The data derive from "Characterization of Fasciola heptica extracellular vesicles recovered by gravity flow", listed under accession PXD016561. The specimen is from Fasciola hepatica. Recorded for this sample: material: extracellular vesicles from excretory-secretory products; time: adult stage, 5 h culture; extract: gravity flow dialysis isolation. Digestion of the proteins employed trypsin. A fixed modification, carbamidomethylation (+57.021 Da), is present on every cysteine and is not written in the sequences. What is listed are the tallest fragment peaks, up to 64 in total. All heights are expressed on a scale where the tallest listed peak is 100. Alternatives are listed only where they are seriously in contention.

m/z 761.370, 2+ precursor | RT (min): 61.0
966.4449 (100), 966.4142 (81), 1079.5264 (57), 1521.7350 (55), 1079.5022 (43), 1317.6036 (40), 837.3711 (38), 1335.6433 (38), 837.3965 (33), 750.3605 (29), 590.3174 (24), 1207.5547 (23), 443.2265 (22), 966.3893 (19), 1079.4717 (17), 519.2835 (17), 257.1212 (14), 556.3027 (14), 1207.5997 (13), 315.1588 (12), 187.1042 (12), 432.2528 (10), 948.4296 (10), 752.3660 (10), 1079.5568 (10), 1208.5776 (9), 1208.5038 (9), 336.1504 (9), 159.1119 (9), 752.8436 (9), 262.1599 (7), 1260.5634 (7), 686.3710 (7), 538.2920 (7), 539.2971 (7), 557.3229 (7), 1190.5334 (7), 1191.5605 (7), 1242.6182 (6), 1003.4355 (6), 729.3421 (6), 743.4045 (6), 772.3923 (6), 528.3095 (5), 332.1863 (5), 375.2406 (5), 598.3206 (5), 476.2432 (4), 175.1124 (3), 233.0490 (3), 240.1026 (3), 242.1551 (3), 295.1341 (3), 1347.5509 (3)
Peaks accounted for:
m/z 159.1119: a2
m/z 187.1042: b2
m/z 375.2406: y3
m/z 432.2528: y4
m/z 443.2265: b4
m/z 519.2835: y5
m/z 538.2920: b5-H2O
m/z 556.3027: b5
m/z 590.3174: y6
m/z 750.3605: y7
m/z 752.3660: prec-H2O(2+)
m/z 752.8436: prec-NH3(2+)
m/z 772.3923: b7
m/z 837.3965: y8
m/z 948.4296: y9-H2O
m/z 966.4449: y9
m/z 1003.4355: b9
m/z 1079.5264: y10
m/z 1190.5334: y11-NH3
m/z 1207.5547: y11
m/z 1317.6036: y12-H2O
m/z 1335.6433: y12
m/z 1521.7350: prec
First choice: SVQQLESCASGLSR (prob. 99%)
Backbone bonds with an ion: 10 of 13
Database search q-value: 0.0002
Protein: DM14 domain-containing protein (D915_002911, A0A4E0RX64)
Protein positions: 160-173
Measured neutral mass: 1520.725 Da